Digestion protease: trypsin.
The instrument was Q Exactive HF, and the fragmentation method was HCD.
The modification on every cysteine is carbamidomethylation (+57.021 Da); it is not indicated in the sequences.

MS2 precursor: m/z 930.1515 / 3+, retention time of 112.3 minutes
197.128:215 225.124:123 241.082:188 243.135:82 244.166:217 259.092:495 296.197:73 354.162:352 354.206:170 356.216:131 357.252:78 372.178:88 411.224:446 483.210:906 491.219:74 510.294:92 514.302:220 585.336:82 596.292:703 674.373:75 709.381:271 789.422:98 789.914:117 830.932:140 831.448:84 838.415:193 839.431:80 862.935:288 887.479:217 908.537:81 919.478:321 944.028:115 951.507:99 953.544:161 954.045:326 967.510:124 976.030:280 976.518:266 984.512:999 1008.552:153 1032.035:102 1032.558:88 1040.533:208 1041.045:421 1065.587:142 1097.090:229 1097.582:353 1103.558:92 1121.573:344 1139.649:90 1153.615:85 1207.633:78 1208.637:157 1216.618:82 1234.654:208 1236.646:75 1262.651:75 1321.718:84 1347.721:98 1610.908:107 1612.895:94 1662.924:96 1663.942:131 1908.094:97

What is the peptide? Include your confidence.
[Gln->pyro-Glu]-QIEELLELLM[Oxidation]TEILHPSSQAPNGVK
ID confidence: 0.99

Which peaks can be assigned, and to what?
- y5, 514.302
- y6, 585.336
- y10, 984.512
- y11, 1121.573
- y12, 1234.654
- y13, 1347.721
- y13++, 674.373
- y15++, 789.422
- y16++, 862.935
- y17++, 919.478
- y18++, 976.030
- y19++, 1040.533
- y20++, 1097.090
- y21++, 1153.615
- b2, 225.124
- b3, 354.162
- b4, 483.210
- b5, 596.292
- b6, 709.381
- b7, 838.415
- b8, 951.507
- y11-H2O, 1103.558
- y16-CH4SO++, 830.932
- y17-CH4SO++, 887.479
- y18-NH3++, 967.510
- y19-NH3++, 1032.035
- a2, 197.128
- internal-EE-H2O, 241.082
- internal-IE, 243.135
- internal-EE, 259.092
- internal-ELL, 356.216
- internal-IEE, 372.178
- internal-LM[Oxidation]TE, 491.219
- y20++ isotope, 1097.582

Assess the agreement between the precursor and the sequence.
-1.4 ppm, based on a calculated m/z of 930.1528.